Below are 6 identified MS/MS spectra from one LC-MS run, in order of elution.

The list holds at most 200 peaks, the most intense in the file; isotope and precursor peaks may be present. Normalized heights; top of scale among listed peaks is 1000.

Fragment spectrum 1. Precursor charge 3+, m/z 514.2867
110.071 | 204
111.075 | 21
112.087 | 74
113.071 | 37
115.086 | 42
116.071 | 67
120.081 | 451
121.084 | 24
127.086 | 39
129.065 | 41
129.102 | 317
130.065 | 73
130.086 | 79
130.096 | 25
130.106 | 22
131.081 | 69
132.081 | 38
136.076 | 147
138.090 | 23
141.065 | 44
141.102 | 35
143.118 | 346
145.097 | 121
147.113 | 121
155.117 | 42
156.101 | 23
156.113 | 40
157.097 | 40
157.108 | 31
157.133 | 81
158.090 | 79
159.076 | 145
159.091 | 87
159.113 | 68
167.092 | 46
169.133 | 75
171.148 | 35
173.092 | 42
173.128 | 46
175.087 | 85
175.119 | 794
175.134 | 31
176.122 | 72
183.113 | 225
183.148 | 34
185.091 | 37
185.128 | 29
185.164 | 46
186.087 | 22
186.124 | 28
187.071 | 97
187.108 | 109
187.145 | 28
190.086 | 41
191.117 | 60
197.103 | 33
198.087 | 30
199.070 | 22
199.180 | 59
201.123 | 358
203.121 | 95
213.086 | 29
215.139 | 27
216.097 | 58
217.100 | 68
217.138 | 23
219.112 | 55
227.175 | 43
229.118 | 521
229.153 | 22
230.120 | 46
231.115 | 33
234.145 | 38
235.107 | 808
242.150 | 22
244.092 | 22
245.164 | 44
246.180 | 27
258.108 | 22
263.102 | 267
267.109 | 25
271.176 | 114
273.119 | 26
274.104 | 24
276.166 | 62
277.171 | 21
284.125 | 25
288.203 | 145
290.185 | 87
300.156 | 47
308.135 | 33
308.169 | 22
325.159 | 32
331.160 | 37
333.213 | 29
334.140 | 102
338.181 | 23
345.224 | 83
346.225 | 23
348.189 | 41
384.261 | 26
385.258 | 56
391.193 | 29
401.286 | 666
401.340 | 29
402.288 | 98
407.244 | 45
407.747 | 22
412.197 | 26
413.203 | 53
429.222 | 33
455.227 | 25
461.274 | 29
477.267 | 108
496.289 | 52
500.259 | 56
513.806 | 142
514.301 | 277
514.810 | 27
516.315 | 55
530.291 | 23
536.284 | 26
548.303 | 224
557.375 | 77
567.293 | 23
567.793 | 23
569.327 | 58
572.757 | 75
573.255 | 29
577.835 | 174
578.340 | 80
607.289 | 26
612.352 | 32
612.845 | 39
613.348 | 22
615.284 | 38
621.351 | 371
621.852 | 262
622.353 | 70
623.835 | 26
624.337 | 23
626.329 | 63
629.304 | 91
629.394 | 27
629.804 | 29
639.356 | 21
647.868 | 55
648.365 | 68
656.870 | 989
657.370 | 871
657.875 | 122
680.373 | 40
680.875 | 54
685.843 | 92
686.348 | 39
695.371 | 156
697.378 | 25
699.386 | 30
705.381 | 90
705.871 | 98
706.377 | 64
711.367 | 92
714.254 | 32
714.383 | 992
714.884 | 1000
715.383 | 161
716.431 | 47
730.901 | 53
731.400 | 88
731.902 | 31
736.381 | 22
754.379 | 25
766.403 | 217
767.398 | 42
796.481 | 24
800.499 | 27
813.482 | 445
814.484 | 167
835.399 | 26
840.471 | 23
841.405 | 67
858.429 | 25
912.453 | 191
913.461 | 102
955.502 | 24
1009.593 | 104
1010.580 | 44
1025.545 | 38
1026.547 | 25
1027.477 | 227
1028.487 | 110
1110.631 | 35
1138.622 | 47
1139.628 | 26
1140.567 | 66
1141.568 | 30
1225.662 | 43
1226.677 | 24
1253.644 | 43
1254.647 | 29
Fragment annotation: 112.09 = immonium R-NH3, 131.08 = internal AS-CO, 141.07 = internal AS-H2O, 157.10 = internal PS-CO, 157.11 = y1-H2O, 158.09 = y1-NH3, 159.08 = internal AS, 175.12 = y1, 176.12 = y1 isotope, 185.09 = internal PS, 186.09 = internal QG, 187.07 = internal DA, 198.09 = internal SQ-H2O, 199.18 = internal LL-CO, 201.12 = a2, 216.10 = internal SQ, 227.18 = internal LL, 229.12 = b2, 230.12 = b2 isotope, 271.18 = y2-NH3, 273.12 = internal SQG, 274.10 = internal DAS, 288.20 = y2, 300.16 = b3, 384.26 = y3-NH3, 401.29 = y3, 402.29 = y3 isotope, 407.24 = y7²⁺, 407.75 = y7²⁺ isotope, 413.20 = internal PSID, 429.22 = internal SQGR, 516.32 = y4, 569.33 = y10-NH3²⁺, 577.84 = y10²⁺, 578.34 = y10²⁺ isotope, 612.35 = y11-H2O²⁺, 621.35 = y11²⁺, 621.85 = y11²⁺ isotope, 622.35 = y11²⁺ 2nd isotope, 629.39 = y5, 647.87 = y12-H2O²⁺, 648.37 = y12-H2O²⁺ isotope, 656.87 = y12²⁺, 657.37 = y12²⁺ isotope, 657.88 = y12²⁺ 2nd isotope, 705.38 = y13-H2O²⁺, 705.87 = y13-NH3²⁺, 706.38 = y13-NH3²⁺ isotope, 714.38 = y13²⁺, 714.88 = y13²⁺ isotope, 715.38 = y13²⁺ 2nd isotope, 716.43 = y6, 813.48 = y7, 814.48 = y7 isotope, 912.45 = b9, 913.46 = b9 isotope, 1025.55 = b10, 1026.55 = b10 isotope, 1140.57 = b11, 1141.57 = b11 isotope, 1253.64 = b12, 1254.65 = b12 isotope
Rank 1: IDASQGRPSIDLLR, probability 99%
Elemental formula: C65H113N21O22
Calculated monoisotopic mass: 1539.8369 Da
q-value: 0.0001
Protein: Penicillin-binding protein activator LpoA (lpoA, P45464)
Protein's organism: Escherichia coli

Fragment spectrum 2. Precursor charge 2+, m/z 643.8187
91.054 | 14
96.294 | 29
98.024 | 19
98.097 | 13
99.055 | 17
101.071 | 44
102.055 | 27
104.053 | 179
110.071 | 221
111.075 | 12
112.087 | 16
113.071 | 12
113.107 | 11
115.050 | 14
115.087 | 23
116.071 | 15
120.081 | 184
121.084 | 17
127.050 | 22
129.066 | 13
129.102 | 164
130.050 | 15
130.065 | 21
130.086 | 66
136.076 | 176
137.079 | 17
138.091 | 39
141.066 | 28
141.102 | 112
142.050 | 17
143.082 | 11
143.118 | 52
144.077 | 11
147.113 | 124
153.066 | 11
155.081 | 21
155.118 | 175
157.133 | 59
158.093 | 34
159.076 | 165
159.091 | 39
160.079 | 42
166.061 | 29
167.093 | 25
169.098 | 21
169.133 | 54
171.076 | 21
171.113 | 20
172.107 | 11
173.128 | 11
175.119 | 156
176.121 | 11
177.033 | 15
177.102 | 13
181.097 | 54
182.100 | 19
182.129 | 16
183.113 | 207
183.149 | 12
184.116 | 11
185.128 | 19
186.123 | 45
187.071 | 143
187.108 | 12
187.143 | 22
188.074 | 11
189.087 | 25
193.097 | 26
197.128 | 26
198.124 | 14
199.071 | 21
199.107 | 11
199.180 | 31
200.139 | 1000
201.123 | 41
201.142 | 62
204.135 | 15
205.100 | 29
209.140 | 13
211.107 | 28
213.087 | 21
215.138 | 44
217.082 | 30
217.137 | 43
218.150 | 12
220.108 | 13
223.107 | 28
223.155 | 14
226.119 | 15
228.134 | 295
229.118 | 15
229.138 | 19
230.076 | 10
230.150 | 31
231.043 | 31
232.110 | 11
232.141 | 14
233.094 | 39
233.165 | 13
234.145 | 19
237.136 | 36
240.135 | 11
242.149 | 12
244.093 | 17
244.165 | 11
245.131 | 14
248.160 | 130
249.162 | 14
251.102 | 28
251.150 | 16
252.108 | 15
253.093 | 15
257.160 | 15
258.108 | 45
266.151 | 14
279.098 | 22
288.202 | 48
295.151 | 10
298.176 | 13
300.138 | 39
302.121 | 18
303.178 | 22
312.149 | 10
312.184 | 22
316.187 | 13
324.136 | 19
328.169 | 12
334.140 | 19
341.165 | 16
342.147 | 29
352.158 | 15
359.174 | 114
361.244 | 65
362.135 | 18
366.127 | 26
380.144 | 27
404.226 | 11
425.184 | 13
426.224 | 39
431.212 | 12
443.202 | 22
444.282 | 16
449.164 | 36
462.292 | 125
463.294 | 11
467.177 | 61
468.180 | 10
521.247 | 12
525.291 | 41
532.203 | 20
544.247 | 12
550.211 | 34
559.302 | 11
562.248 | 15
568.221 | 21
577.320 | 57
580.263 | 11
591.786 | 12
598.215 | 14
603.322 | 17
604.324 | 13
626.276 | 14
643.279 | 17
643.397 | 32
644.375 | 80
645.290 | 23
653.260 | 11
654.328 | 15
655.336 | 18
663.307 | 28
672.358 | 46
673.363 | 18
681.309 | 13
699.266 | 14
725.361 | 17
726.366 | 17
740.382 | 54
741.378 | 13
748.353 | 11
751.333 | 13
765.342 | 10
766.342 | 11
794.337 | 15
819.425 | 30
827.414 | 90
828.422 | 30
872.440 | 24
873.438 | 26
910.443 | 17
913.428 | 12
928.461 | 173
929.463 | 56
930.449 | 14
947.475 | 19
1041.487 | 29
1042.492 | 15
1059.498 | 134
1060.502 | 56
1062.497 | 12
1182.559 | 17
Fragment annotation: 104.05 = immonium M, 129.10 = y1-H2O, 130.09 = y1-NH3, 136.08 = immonium Y, 137.08 = immonium Y isotope, 147.11 = y1, 171.08 = internal TS-H2O, 187.14 = internal TL-CO, 189.09 = internal TS, 197.13 = internal TL-H2O, 199.07 = internal DT-H2O, 200.14 = a2, 201.14 = a2 isotope, 205.10 = internal MT-CO, 211.11 = b2-NH3, 215.14 = internal TL, 217.08 = internal DT, 217.14 = internal LM-CO, 223.11 = internal SY-CO, 228.13 = b2, 229.14 = b2 isotope, 230.15 = y2-H2O, 233.09 = internal MT, 245.13 = internal LM, 248.16 = y2, 249.16 = y2 isotope, 251.10 = internal SY, 279.10 = internal YD, 298.18 = internal TLT-H2O, 316.19 = internal TLT, 341.17 = b3-H2O, 342.15 = b3-NH3, 359.17 = b3, 361.24 = y3, 362.14 = internal YDT-H2O, 366.13 = internal SYD, 380.14 = internal YDT, 431.21 = internal DTLT, 444.28 = y4-H2O, 462.29 = y4, 463.29 = y4 isotope, 467.18 = internal TSYD, 468.18 = internal TSYD isotope, 521.25 = y9-H2O²⁺, 559.30 = y5-H2O, 577.32 = y5, 740.38 = y6, 827.41 = y7, 828.42 = y7 isotope, 910.44 = y8-H2O, 928.46 = y8, 929.46 = y8 isotope, 1041.49 = y9-H2O, 1042.49 = y9-H2O isotope, 1059.50 = y9, 1060.50 = y9 isotope
Rank 1: NLMTSYDTLTK, probability 99%
Elemental formula: C55H91N13O20S
Calculated monoisotopic mass: 1285.6224 Da
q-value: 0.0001
Protein: Probable hydrolase YcaC (ycaC, P21367)
Protein's organism: Escherichia coli

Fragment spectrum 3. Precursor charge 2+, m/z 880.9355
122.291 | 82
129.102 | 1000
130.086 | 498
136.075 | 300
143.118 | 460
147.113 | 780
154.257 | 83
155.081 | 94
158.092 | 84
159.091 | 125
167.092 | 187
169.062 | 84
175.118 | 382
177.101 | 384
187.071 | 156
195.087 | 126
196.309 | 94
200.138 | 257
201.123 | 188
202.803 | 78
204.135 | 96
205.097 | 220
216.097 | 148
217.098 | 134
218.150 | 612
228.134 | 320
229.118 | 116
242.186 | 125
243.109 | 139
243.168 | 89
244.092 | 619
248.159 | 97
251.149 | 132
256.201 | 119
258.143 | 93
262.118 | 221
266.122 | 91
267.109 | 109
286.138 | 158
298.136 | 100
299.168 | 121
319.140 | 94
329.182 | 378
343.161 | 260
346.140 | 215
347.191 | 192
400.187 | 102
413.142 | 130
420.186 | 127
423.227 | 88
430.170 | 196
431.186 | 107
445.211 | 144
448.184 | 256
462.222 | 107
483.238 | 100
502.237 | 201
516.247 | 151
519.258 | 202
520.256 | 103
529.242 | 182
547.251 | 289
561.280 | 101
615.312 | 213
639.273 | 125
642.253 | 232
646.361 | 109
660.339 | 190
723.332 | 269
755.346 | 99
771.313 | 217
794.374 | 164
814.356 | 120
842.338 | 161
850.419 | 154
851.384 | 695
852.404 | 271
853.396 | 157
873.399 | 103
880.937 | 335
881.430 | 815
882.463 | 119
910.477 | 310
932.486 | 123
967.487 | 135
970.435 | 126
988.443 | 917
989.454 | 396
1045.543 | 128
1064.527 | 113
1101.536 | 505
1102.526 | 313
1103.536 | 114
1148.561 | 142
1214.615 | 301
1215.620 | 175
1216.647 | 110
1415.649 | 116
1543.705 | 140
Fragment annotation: 129.10 = y1-H2O, 130.09 = y1-NH3, 147.11 = y1, 167.09 = internal HG-CO, 169.06 = internal GE-H2O, 177.10 = a2, 187.07 = internal GE, 195.09 = internal HG, 200.14 = y2-H2O, 201.12 = y2-NH3, 205.10 = b2, 218.15 = y2, 229.12 = internal EV, 243.11 = internal GAN, 244.09 = internal GGE, 251.15 = internal LH, 262.12 = b3, 266.12 = internal HGA, 286.14 = internal GEV, 319.14 = b4, 329.18 = y3-H2O, 343.16 = internal GGEV, 347.19 = y3, 420.19 = a5, 430.17 = b5-H2O, 448.18 = b5, 462.22 = y4, 519.26 = a6, 529.24 = b6-H2O, 547.25 = b6, 660.34 = b7, 723.33 = y6, 794.37 = y7, 851.38 = y8, 880.94 = parent²⁺, 910.48 = b9, 967.49 = b10, 970.44 = y9-H2O, 988.44 = y9, 989.45 = y9 isotope, 1101.54 = y10, 1214.62 = y11, 1215.62 = y11 isotope, 1543.71 = b15
Rank 1: GFGGEVLLHGANFDEAK, probability 99%
Elemental formula: C79H117N21O25
Calculated monoisotopic mass: 1759.8529 Da
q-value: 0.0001
Protein: L-threonine dehydratase biosynthetic IlvA (ilvA, P04968)
Protein's organism: Escherichia coli

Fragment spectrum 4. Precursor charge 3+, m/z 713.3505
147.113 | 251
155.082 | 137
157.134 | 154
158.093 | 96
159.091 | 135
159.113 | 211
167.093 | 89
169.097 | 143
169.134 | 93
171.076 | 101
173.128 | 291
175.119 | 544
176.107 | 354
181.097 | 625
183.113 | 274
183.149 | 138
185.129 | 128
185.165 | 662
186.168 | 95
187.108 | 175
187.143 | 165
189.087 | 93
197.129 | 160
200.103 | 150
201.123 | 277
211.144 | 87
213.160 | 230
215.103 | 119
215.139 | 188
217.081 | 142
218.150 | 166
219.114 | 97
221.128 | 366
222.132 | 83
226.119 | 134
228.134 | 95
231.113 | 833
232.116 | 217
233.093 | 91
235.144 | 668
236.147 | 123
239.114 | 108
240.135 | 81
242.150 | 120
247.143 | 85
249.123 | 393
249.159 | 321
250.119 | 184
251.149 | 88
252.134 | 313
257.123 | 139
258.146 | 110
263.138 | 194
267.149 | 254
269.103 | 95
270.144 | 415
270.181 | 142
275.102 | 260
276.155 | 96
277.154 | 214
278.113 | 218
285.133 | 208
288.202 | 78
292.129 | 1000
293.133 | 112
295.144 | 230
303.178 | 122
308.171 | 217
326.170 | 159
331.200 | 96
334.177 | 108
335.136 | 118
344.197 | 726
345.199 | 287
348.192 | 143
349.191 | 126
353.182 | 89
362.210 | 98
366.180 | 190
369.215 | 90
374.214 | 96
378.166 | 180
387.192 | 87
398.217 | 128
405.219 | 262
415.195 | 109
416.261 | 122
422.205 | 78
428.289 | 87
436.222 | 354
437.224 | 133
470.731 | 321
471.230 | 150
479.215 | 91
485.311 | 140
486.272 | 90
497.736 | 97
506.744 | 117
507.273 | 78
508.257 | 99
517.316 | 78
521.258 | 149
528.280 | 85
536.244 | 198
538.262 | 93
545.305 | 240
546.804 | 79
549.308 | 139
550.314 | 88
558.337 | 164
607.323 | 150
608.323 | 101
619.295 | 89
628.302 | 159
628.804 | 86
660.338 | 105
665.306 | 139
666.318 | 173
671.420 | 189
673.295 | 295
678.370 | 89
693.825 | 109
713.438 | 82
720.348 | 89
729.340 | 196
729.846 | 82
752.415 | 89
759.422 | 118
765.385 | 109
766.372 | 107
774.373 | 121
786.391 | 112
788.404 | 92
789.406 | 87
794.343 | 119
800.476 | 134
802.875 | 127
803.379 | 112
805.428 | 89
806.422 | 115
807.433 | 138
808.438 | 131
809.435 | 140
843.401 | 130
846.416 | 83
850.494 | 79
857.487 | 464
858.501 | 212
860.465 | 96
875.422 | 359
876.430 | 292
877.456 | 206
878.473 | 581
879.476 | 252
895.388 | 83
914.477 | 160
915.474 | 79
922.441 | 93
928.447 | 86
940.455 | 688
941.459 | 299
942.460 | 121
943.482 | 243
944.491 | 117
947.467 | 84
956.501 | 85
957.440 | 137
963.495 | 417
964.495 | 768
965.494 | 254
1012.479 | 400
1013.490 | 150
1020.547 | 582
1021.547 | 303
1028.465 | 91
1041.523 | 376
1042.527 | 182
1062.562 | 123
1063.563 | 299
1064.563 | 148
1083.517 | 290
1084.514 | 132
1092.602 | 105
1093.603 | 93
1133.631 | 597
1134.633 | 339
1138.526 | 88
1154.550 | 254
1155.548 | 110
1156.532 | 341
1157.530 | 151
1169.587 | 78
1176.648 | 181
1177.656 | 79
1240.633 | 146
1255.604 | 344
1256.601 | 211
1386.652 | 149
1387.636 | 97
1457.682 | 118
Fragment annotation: 158.09 = y1-NH3, 173.13 = a2, 175.12 = y1, 183.11 = b2-H2O, 201.12 = b2, 270.14 = b3-H2O, 303.18 = y2, 369.22 = b4-H2O, 416.26 = y3, 497.74 = y8-H2O²⁺, 506.74 = y8²⁺, 528.28 = y4-NH3, 545.31 = y4, 619.30 = y11-H2O²⁺, 628.30 = y11²⁺, 628.80 = y11²⁺ isotope, 693.83 = y12²⁺, 729.34 = y13²⁺, 729.85 = y13²⁺ isotope, 774.37 = y6, 802.88 = y14²⁺, 803.38 = y14²⁺ isotope, 875.42 = y7, 876.43 = y7 isotope, 1012.48 = y8, 1013.49 = y8 isotope, 1083.52 = y9, 1084.51 = y9 isotope, 1154.55 = y10, 1155.55 = y10 isotope, 1255.60 = y11, 1256.60 = y11 isotope, 1386.65 = y12, 1457.68 = y13
Rank 1: VTSVFFAMTAAHTNDELQR, probability 99%
Elemental formula: C93H144N26O30S
Calculated monoisotopic mass: 2137.0262 Da
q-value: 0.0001
Protein: Dipeptidyl carboxypeptidase (dcp, P24171)
Protein's organism: Escherichia coli

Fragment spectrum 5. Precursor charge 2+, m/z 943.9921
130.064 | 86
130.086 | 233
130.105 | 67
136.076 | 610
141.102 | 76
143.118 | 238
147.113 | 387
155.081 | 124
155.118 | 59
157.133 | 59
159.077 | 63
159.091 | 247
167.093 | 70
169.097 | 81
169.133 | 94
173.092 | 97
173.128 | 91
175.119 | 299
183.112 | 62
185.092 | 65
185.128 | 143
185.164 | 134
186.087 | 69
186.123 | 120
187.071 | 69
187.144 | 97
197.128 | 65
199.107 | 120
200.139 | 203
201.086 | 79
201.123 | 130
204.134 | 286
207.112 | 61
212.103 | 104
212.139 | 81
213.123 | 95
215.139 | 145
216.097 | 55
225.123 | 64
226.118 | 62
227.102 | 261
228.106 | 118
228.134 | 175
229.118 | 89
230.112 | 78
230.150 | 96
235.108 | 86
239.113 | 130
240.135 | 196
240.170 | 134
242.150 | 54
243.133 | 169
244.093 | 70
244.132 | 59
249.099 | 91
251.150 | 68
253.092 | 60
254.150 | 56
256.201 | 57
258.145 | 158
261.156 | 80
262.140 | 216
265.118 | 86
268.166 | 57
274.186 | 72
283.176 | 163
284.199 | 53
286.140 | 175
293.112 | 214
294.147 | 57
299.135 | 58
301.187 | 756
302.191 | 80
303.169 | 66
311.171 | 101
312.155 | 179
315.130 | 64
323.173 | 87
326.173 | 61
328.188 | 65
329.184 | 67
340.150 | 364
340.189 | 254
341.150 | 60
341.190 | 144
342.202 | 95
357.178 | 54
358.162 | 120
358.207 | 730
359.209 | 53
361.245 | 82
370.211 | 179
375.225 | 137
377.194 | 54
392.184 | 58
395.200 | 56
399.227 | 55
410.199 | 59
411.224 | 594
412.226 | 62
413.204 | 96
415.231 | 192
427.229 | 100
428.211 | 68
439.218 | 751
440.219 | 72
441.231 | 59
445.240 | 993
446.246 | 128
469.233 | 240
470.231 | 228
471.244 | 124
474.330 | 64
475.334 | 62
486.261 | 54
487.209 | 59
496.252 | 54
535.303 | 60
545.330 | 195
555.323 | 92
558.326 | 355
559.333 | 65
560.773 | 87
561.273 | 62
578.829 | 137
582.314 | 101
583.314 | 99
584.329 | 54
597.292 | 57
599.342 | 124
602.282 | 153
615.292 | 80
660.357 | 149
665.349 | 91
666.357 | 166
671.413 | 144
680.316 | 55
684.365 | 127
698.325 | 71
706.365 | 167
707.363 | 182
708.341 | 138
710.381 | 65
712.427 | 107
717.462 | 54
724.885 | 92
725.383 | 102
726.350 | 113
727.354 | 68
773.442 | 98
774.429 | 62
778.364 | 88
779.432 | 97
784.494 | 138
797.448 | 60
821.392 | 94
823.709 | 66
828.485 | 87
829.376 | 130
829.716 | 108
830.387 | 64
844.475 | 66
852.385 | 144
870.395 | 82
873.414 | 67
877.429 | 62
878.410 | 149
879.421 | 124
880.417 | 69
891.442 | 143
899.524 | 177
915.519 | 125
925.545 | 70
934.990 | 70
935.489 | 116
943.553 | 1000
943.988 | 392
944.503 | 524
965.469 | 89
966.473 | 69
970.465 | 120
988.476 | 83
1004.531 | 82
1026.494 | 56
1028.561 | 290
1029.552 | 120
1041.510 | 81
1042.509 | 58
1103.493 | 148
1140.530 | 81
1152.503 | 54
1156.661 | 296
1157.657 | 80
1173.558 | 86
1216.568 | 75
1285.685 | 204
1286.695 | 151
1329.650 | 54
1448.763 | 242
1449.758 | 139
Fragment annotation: 130.09 = y1-NH3, 136.08 = immonium Y, 147.11 = y1, 155.08 = internal GP, 173.13 = internal IS-CO, 183.11 = internal IS-H2O, 186.12 = y2-H2O, 201.12 = internal IS, 204.13 = y2, 212.10 = internal GPG, 229.12 = internal DL, 230.15 = internal EK-CO, 240.14 = internal EK-H2O, 258.15 = internal EK, 265.12 = internal YE-CO, 283.18 = y3-H2O, 293.11 = internal YE, 299.14 = internal SGPG, 301.19 = y3, 302.19 = y3 isotope, 312.16 = a3, 328.19 = internal DLV, 340.15 = b3, 341.15 = b3 isotope, 342.20 = internal DLL, 358.16 = internal EDL, 358.21 = y4, 359.21 = y4 isotope, 392.18 = internal VYE, 411.22 = a4, 412.23 = a4 isotope, 427.23 = y5-H2O, 428.21 = y5-NH3, 439.22 = b4, 440.22 = b4 isotope, 445.24 = y5, 446.25 = y5 isotope, 471.24 = internal EDLL, 558.33 = y6, 559.33 = y6 isotope, 578.83 = y11²⁺, 602.28 = b5, 671.41 = y7, 724.89 = y13²⁺, 725.38 = y13²⁺ isotope, 784.49 = y8, 899.52 = y9, 934.99 = parent-H2O²⁺, 935.49 = parent-H2O²⁺ isotope, 943.99 = parent²⁺, 1028.56 = y10, 1103.49 = b9, 1156.66 = y11, 1157.66 = y11 isotope, 1216.57 = b10, 1329.65 = b11, 1448.76 = y13, 1449.76 = y13 isotope
Rank 1: [-17.0265]-QDLVYEKEDLLISGPGK, probability 99%
Elemental formula: C85H135N19O29
Calculated monoisotopic mass: 1885.9673 Da
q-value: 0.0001
Protein: NADH-quinone oxidoreductase subunit I (nuoI, P0AFD8)
Protein's organism: Escherichia coli

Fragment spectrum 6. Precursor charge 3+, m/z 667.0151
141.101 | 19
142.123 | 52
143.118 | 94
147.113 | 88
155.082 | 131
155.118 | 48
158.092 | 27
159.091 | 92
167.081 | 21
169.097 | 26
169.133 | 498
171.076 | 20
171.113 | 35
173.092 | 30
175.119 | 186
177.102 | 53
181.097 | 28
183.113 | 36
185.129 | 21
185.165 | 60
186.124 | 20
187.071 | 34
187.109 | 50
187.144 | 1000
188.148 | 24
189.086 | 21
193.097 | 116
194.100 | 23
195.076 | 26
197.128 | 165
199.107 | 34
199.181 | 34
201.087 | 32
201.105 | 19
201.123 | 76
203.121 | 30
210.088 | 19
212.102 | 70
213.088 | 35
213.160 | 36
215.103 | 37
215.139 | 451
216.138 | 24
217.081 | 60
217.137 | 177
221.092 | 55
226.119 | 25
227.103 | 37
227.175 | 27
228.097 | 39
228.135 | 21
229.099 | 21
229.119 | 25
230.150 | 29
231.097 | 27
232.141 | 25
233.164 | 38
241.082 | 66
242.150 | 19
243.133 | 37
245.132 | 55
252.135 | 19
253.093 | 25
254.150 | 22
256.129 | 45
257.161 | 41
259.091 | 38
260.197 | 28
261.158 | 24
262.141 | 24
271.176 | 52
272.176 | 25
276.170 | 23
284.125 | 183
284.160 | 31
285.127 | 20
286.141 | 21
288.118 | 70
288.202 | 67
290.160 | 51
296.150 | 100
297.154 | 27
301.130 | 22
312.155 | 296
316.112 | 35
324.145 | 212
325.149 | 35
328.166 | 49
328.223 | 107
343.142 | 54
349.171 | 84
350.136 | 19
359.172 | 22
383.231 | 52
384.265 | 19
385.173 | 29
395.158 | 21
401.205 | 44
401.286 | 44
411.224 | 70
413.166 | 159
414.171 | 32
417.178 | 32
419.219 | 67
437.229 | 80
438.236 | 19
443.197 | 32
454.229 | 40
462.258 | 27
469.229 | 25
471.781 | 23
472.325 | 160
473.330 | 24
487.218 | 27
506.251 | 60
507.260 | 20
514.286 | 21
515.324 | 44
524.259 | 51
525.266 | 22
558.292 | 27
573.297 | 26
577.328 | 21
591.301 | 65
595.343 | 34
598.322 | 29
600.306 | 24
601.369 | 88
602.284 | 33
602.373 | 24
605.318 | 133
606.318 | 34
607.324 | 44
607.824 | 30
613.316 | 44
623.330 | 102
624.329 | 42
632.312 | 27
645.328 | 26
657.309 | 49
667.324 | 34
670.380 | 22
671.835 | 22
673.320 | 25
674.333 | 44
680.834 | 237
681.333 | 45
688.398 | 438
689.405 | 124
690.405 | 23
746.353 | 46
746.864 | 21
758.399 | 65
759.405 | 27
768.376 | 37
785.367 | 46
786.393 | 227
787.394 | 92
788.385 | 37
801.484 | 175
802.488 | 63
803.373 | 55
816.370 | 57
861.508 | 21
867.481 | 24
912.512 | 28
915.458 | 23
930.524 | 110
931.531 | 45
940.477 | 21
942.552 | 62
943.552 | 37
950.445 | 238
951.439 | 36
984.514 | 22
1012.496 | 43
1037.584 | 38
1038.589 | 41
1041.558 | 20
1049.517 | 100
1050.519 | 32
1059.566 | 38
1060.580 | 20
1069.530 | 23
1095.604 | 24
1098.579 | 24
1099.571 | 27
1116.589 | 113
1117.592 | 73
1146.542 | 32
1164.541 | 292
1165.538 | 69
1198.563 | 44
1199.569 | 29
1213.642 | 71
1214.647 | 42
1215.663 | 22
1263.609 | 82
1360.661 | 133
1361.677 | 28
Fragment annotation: 158.09 = y1-NH3, 159.09 = immonium W, 175.12 = y1, 271.18 = y2-NH3, 284.13 = internal PGE, 285.13 = internal PGE isotope, 288.12 = internal SEA, 288.20 = y2, 296.15 = a2, 297.15 = a2 isotope, 316.11 = internal GEE, 324.15 = b2, 325.15 = b2 isotope, 401.21 = internal ISEA, 401.29 = y3, 413.17 = internal PGEE, 414.17 = internal PGEE isotope, 419.22 = b3-H2O, 437.23 = b3, 438.24 = b3 isotope, 472.33 = y4, 473.33 = y4 isotope, 506.25 = b4-H2O, 524.26 = b4, 525.27 = b4 isotope, 598.32 = y11-H2O²⁺, 601.37 = y5, 602.37 = y5 isotope, 605.32 = b5-H2O, 606.32 = b5-H2O isotope, 607.32 = y11²⁺, 607.82 = y11²⁺ isotope, 623.33 = b5, 624.33 = b5 isotope, 688.40 = y6, 689.41 = y6 isotope, 690.41 = y6 2nd isotope, 758.40 = a6, 759.41 = a6 isotope, 768.38 = b6-H2O, 786.39 = b6, 787.39 = b6 isotope, 801.48 = y7, 802.49 = y7 isotope, 912.51 = y8-H2O, 930.52 = y8, 931.53 = y8 isotope, 1041.56 = y9-H2O, 1059.57 = y9, 1098.58 = y10-H2O, 1099.57 = y10-NH3, 1116.59 = y10, 1117.59 = y10 isotope, 1198.56 = b10, 1199.57 = b10 isotope, 1213.64 = y11, 1214.65 = y11 isotope
Rank 1: HWISVYPGEEISEALLR, probability 99%
Elemental formula: C92H139N23O27
Calculated monoisotopic mass: 1998.0211 Da
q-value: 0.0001
Protein: Uncharacterized protein YbdF (ybdF, P0AAT3)
Protein's organism: Escherichia coli

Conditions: The sample was taken from Escherichia coli. The digestion used trypsin. Peptides were fragmented with HCD and the spectra were recorded on Q Exactive.